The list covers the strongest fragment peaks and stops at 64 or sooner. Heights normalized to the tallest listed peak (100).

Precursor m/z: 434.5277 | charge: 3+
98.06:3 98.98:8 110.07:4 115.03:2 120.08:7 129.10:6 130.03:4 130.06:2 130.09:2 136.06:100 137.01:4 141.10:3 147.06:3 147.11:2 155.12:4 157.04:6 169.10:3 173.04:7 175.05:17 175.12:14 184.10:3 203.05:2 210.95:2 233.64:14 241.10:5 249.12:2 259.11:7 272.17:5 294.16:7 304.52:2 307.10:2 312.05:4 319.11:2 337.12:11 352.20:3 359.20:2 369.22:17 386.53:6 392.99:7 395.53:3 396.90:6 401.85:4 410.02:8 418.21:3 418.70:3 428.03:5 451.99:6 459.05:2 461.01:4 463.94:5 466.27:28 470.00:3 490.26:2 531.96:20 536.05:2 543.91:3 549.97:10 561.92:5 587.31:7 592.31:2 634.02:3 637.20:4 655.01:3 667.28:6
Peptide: APS(ph)WDAGAPPPR [firm]
Mods: phosphorylation on S3; Elemental formula: C55H81N16O19P; Error: +0.9 ppm; Matched intensity: 21%; Bond coverage: 6 of 11; Protein match: G protein-regulated inducer of neurite outgrowth 1 (Gprin1, A0A8I6AJM0); Measured neutral mass: 1300.561 Da; Residues whose order the peaks leave open: A1-P2, S3-D5, A6-A8
Labelled peaks: 466.27 y4, 369.22 y3, 175.12 y1, 233.64 y4²⁺, 667.28 b7-H3PO4, 272.17 y2, 637.20 b5, 352.20 y3-NH3, 169.10 b2, 141.10 a2

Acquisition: Species in the dataset: Macaca mulatta and Rattus norvegicus. Proteins were proteolysed with trypsin. These spectra were measured on Q Exactive.